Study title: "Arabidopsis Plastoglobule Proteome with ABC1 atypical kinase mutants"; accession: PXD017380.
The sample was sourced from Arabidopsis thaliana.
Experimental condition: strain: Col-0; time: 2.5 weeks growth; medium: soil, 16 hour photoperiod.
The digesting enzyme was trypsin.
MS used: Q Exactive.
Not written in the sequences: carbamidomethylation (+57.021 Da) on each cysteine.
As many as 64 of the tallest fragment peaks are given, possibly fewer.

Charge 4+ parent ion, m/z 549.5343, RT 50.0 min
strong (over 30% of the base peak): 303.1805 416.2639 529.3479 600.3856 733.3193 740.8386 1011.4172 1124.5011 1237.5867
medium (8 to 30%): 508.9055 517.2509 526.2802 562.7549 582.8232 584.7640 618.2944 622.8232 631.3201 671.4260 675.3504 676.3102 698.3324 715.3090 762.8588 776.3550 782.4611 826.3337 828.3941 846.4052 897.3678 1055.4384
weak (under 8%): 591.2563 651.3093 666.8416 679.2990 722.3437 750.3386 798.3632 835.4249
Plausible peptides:
1. TPGFSGADLANLLNEAAILAGR + an aluminium ion in place of three protons (+23.958 Da) (site open) [40%]
Observed mass: 2194.108 Da
Fragment matches: y3 = 303.1805 | y4 = 416.2639 | y10^2 = 526.2802 | y5 = 529.3479 | y11^2 = 582.8232 | y6 = 600.3856 | b7 = 618.2944 | y7 = 671.4260 | b8-H2O = 715.3090 | b8 = 733.3193 | b9-H2O = 828.3941 | b9 = 846.4052